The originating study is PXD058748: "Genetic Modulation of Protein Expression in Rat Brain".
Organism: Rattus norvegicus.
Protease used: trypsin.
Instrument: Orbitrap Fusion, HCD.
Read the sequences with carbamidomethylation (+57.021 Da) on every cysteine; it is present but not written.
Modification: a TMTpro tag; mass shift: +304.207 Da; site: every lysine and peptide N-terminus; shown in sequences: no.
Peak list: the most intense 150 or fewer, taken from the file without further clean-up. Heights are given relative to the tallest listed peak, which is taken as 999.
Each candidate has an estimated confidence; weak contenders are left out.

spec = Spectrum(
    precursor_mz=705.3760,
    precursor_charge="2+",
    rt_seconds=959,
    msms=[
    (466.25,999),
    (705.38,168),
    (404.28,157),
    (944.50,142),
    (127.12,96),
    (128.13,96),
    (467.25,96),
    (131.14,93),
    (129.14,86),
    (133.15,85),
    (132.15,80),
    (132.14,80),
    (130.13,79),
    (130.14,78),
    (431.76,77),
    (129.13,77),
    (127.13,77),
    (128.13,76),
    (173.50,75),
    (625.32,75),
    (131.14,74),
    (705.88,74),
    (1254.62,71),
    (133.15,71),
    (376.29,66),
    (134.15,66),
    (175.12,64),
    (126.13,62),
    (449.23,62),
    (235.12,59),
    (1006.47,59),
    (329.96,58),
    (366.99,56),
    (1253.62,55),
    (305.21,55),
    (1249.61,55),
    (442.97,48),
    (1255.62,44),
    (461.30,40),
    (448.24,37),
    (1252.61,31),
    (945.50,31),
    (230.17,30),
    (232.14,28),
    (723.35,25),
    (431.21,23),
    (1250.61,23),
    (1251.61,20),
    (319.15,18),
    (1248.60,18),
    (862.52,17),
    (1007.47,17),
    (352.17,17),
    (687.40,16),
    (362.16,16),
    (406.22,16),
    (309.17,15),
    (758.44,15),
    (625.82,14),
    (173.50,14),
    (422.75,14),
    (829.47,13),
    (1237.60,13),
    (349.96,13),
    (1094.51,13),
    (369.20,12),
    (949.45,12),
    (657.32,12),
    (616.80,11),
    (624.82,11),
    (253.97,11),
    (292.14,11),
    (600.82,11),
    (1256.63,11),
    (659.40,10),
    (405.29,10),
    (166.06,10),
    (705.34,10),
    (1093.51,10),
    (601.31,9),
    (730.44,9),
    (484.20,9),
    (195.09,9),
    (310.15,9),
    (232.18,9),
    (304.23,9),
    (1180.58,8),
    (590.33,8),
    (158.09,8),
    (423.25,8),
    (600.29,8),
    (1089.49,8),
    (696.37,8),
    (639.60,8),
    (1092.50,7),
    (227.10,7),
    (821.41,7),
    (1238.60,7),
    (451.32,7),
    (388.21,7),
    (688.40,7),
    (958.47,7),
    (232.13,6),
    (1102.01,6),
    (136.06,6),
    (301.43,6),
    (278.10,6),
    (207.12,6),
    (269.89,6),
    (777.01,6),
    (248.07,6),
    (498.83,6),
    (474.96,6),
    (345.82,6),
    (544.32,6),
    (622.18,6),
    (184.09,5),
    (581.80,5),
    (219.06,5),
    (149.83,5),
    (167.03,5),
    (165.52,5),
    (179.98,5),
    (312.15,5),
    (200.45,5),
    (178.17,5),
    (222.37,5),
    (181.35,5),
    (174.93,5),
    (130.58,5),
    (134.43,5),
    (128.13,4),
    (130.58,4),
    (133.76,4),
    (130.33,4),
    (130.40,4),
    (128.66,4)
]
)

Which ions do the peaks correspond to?
reporter at 126.13; reporter at 127.12; reporter at 127.13; reporter at 128.13; reporter at 128.13; reporter at 128.13; reporter at 129.13; reporter at 129.14; reporter at 130.13; reporter at 130.14; reporter at 131.14; reporter at 131.14; reporter at 132.14; reporter at 132.15; reporter at 133.15; reporter at 133.15; reporter at 134.15; y1-17 at 158.09; y1 at 175.12; int. HG at 195.09; int. PH-28 at 207.12; int. PE at 227.10; y2 at 232.14; int. PH at 235.12; int. PHG at 292.14; tag ion at 305.21; y3-17 at 352.17; y3 at 369.20; a1 at 376.29; b1 at 404.28; b1+i at 405.29; y4-18 at 448.24; y4-17 at 449.23; b2 at 461.30; y4 at 466.25; y4+i at 467.25; int. PEAAD at 484.20; a4 at 659.40; b4 at 687.40; b4+i at 688.40; precursor-18(2+) at 696.37; precursor(2+) at 705.38; precursor(2+)+i at 705.88; y7 at 723.35; a5 at 730.44; b5 at 758.44; b6 at 829.47; b7 at 944.50; b7+i at 945.50; y9 at 949.45; y10 at 1006.47; y10+i at 1007.47

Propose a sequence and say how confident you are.
1) VGPEAADPHGR, probability 0.99

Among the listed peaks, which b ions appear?
b1, b2, b4, b5, b6 and b7.

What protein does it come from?
Synaptotagmin-3 (Syt3, P40748), residues 535 to 545.